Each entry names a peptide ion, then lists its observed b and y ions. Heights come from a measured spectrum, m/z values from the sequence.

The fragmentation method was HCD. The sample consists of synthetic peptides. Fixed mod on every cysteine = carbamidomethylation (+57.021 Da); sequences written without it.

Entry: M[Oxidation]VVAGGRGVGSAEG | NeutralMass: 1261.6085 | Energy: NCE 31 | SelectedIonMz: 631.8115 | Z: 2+
205.082: 0.050 "y2"
247.111: 0.710 "b2"
276.119: 0.040 "y3"
346.180: 0.680 "b3"
417.217: 0.090 "b4"
420.173: 0.020 "y5"
450.740: 0.020 "b10^2"
494.256: 0.030 "b11^2"
594.296: 0.040 "b13^2"
789.385: 0.070 "y9"
843.451: 0.130 "b9"
846.406: 0.470 "y10"
900.472: 0.040 "b10"
917.444: 1.000 "y11"
987.504: 0.060 "b11"
1016.512: 0.940 "y12"
1058.541: 0.090 "b12"
1115.580: 0.060 "y13"
END

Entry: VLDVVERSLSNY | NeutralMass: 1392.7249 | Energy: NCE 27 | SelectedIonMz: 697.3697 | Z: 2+
182.081: 0.160 "y1"
213.160: 0.620 "b2"
296.124: 0.250 "y2"
328.187: 1.000 "b3"
383.156: 0.200 "y3"
427.255: 0.330 "b4"
449.753: 0.020 "b8^2"
496.240: 0.020 "y4"
506.295: 0.020 "b9^2"
526.324: 0.070 "b5"
549.811: 0.030 "b10^2"
583.272: 0.020 "y5"
606.833: 0.030 "b11^2"
647.836: 0.020 "y11^2"
655.366: 0.020 "b6"
739.373: 0.130 "y6"
811.467: 0.080 "b7"
868.416: 0.370 "y7"
898.499: 0.070 "b8"
967.484: 0.550 "y8"
1011.583: 0.300 "b9"
1066.553: 0.200 "y9"
1098.615: 0.210 "b10"
1181.580: 0.760 "y10"
1212.658: 0.080 "b11"
1294.664: 0.070 "y11"
END

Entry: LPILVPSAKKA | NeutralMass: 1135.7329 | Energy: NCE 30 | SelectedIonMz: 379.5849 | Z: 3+
211.144: 0.580 "b2"
218.150: 0.160 "y2"
301.187: 0.750 "y6^2"
324.228: 0.710 "b3"
346.245: 0.100 "y3"
350.721: 0.050 "y7^2"
407.263: 0.100 "y8^2"
417.282: 0.100 "y4"
437.312: 0.130 "b4"
463.805: 0.090 "y9^2"
504.314: 0.260 "y5"
512.332: 0.220 "y10^2"
601.367: 1.000 "y6"
700.435: 0.190 "y7"
813.519: 0.210 "y8"
926.603: 0.070 "y9"
END